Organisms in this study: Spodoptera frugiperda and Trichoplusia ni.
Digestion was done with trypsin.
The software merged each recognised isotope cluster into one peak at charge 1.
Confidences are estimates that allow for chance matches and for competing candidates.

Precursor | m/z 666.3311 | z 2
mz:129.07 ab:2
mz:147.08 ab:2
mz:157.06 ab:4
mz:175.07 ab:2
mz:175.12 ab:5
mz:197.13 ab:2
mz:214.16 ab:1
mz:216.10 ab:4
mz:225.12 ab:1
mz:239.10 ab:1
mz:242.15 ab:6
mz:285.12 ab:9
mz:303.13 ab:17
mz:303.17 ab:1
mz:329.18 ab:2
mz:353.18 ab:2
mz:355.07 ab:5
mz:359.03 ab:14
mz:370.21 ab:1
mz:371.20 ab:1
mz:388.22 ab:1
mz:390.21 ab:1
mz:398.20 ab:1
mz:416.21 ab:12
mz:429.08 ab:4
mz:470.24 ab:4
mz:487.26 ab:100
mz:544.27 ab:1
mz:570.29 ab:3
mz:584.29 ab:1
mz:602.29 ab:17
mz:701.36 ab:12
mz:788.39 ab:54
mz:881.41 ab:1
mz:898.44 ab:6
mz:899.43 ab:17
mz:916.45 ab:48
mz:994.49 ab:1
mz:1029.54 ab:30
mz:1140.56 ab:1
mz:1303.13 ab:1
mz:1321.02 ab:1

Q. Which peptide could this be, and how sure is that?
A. SSQLQSVDPSQR 99%

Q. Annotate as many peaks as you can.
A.
  487.26 y4
  788.39 y7
  916.45 y8
  1029.54 y9
  303.13 b3
  899.43 y8-NH3
  602.29 y5
  416.21 b4
  701.36 y6
  285.12 b3-H2O
  898.44 y8-H2O
  242.15 internal QL
  175.12 y1
  216.10 internal SQ
  470.24 y4-NH3
  157.06 b2-H2O
  570.29 y10-H2O^2+
  329.18 internal SQL
  175.07 b2
  147.08 a2
  398.20 b4-H2O
  544.27 b5
  388.22 a4
  370.21 internal QLQ
  1140.56 y10-NH3
  390.21 y3
  214.16 internal QL-CO

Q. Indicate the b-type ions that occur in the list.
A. b2, b3, b4 and b5.

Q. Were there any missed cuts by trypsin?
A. Count: 0.

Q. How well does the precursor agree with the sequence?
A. From the calculated m/z, 666.3311, an error of 0.0 ppm follows.